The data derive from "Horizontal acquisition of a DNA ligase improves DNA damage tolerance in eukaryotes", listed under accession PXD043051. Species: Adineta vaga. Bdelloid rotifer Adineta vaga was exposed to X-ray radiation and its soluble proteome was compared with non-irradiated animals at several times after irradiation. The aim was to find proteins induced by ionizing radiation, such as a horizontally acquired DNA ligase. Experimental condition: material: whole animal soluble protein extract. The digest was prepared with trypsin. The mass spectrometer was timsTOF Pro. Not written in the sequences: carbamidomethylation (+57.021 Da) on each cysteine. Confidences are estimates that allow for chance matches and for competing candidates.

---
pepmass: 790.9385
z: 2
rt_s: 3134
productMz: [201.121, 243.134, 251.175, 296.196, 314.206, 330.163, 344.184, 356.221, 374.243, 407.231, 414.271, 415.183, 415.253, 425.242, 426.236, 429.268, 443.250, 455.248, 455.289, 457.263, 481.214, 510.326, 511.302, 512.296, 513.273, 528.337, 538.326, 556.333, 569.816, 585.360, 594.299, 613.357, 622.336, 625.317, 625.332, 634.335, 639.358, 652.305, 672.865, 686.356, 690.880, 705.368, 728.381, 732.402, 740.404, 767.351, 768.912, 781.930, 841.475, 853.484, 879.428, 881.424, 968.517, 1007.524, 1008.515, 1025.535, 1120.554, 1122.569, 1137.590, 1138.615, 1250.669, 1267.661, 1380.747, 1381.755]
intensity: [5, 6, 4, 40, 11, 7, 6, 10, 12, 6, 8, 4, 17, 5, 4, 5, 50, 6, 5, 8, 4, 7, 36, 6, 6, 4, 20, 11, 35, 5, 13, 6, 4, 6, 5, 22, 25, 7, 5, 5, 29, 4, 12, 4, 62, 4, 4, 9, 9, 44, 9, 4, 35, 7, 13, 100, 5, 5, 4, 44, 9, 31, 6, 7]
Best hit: VTIELGDLTQHNLK
Conf.: very strong
Monoisotopic mass: 1579.8570 Da | Bond coverage: 10 of 13 | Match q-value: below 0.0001 | Measured neutral mass: 1579.862 Da | Order taken from the database: V1-T2, N12-K14
Peak annotations:
- y3, 374.243
- y4, 511.302
- y5, 639.358
- y6, 740.404
- y7, 853.484
- y8, 968.517
- y9, 1025.535
- y9++, 513.273
- y10, 1138.615
- y10++, 569.816
- y11, 1267.661
- y11++, 634.335
- y12, 1380.747
- y12++, 690.880
- b2, 201.121
- b3, 314.206
- b4, 443.250
- b5, 556.333
- b6, 613.357
- b7, 728.381
- b8, 841.475
- y5-NH3, 622.336
- y9-H2O, 1007.524
- y9-NH3, 1008.515
- y11-H2O++, 625.332
- y13-H2O++, 732.402
- b3-H2O, 296.196
- b4-H2O, 425.242
- b5-H2O, 538.326
- a4, 415.253
- a5, 528.337
- a6, 585.360
- parent-H2O++, 781.930
- IE internal, 243.134
- DLT internal, 330.163
- TIE internal, 344.184
- ELGD internal, 415.183
- TIEL internal, 457.263
- TQHN internal, 481.214
- y12 isotope, 1381.755